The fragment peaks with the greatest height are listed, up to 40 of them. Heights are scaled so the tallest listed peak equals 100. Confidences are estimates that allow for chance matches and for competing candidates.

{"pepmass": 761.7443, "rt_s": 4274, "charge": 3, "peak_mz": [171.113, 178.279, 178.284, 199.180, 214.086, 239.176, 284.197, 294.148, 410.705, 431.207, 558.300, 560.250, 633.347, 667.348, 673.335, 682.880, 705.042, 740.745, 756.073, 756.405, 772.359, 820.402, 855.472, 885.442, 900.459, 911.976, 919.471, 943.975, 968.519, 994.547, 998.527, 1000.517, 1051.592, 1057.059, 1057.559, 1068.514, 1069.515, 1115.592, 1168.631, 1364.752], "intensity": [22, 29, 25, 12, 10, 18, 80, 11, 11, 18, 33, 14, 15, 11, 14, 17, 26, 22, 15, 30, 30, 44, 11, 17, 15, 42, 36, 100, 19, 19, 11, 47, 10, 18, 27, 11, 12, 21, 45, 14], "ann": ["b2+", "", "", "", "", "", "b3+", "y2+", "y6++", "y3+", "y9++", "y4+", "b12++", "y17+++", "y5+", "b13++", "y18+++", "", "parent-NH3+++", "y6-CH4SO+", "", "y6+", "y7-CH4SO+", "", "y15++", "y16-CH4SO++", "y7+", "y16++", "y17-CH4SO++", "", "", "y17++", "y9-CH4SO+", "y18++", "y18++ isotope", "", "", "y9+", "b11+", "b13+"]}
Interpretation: GLLISAIRDNDPVVFLEHM[Oxidation]K
Reliability: 99%
PTMs: oxidation on M19
Formula: C102H167N27O30S
Precursor mass error: +0.8 ppm
Organism: Bacillus subtilis
Neutral mass: 2282.211 Da

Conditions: The sample material stems from Bacillus subtilis subsp. subtilis str. 168. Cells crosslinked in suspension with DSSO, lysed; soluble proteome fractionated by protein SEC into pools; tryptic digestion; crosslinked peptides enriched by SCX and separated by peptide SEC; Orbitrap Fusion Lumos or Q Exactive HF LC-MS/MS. Sample conditions: strain: 168; material: cells, soluble proteome; treatment: in-cell crosslinking with DSSO; extract: crosslinked peptides enriched by cation exchange and size exclusion chromatography. The proteins had been digested by trypsin. Data were collected on Orbitrap Fusion Lumos.